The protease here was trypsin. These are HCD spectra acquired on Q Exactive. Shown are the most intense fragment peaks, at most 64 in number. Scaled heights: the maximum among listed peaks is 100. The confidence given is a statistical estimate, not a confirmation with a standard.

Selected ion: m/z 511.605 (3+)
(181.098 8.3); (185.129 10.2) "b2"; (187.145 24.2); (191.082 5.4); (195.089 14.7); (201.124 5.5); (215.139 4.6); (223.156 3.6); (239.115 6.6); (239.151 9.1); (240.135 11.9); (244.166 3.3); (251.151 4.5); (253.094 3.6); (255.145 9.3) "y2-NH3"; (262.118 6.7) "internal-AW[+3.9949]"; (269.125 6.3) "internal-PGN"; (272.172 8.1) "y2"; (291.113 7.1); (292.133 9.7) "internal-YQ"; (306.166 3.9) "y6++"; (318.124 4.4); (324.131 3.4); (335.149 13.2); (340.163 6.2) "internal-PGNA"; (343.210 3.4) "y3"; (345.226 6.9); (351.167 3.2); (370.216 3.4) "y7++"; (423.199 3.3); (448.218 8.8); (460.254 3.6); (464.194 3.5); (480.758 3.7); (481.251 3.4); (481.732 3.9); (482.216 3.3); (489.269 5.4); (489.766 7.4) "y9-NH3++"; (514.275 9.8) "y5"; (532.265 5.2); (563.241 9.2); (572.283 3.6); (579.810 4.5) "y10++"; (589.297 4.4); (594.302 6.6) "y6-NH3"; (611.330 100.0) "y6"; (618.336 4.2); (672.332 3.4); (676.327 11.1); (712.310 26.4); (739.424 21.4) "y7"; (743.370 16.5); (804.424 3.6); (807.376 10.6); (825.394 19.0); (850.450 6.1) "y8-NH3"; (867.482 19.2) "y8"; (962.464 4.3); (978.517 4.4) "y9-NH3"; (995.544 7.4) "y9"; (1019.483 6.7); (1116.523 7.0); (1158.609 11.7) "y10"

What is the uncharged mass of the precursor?
Neutral mass: 1531.793 Da; formula: (m/z − 1.00728) × 3.

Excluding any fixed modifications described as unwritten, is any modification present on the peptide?
Yes, the peptide bears oxidation to kynurenine on W3.

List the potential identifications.
- LAW[+3.9949]YQQKPGNAPR	90%

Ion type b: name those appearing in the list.
b2.